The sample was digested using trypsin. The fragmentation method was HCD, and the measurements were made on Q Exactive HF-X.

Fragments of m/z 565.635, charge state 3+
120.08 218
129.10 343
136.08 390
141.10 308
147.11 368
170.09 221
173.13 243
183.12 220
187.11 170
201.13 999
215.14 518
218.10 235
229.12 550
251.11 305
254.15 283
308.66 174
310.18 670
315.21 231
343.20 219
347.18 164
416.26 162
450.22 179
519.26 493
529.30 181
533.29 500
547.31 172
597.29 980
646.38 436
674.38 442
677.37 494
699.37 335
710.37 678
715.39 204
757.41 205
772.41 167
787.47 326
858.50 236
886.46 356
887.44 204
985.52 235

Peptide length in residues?
It has 15 residues.

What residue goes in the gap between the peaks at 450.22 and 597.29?
The gap comes to 147.07. The residue that fits is phenylalanine (F), residue mass 147.07.

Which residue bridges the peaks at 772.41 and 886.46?
The interval measures 114.05 and matches asparagine (N), residue mass 114.04.

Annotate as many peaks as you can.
{"y4+": 597.29, "y5+": 710.37, "y4-CH4SO+": 533.29, "b5+": 519.26, "y5-CH4SO+": 646.38, "b9+": 886.46, "internal PVG": 254.15, "b10+": 985.52, "b2-NH3+": 183.12, "Imm-F": 120.08, "b7+": 715.39, "y3+": 450.22, "b6++": 308.66, "b8+": 772.41}

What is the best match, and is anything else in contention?
KAGDFPVGNVIFM[Oxidation]QR 0.99